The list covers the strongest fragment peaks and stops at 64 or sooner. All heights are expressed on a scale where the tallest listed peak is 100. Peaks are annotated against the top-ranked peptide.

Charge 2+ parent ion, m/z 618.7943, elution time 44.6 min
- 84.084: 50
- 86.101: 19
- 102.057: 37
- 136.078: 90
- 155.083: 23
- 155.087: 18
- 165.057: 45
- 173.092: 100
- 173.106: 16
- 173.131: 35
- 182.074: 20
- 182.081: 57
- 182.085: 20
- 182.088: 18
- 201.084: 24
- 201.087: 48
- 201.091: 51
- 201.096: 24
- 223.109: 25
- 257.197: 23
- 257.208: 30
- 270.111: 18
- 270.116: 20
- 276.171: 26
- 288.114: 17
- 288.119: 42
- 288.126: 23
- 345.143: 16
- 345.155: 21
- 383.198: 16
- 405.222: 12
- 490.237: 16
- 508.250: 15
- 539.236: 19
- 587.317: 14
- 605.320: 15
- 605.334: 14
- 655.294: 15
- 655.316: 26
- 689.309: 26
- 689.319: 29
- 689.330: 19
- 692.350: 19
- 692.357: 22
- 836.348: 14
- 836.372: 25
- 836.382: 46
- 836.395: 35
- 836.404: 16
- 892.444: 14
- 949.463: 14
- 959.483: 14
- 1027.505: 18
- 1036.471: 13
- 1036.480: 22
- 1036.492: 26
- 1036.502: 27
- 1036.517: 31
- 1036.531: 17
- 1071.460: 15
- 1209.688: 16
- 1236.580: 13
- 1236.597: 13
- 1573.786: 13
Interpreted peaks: 182.081: y1 +Y | 345.143: y2 +Y | 689.319: y5 +KES | 345.155: y5 2+ | 836.382: y6 +F | 949.463: y7 +L | 1036.502: y8 +S | 201.087: b2 +AE | 288.119: b3 +S | 892.444: b8 | 270.111: b3-H2O | 383.198: b4-H2O | 173.092: a2 | 1236.580: parent | 136.078: imm Y
ID: AESLFKESYY (0.99)
Mods: none
Calculated mass: 1235.5710 Da
Intensity explained: 34%
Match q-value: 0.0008
Protein's organism: Homo sapiens
Residues whose order the peaks leave open: A1-E2, K6-S8

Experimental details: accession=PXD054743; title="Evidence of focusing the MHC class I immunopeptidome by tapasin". The origin of the sample is Homo sapiens. Recorded for this sample: strain: LCL 721.220; material: B-lymphoblast cell line; genotype: HLA-B*44:02 with tapasin; extract: MHC class I immunoaffinity purified peptides, acid eluted; fraction: 8. Which protease was used? None; the peptides were measured undigested. Measured on TripleTOF 5600.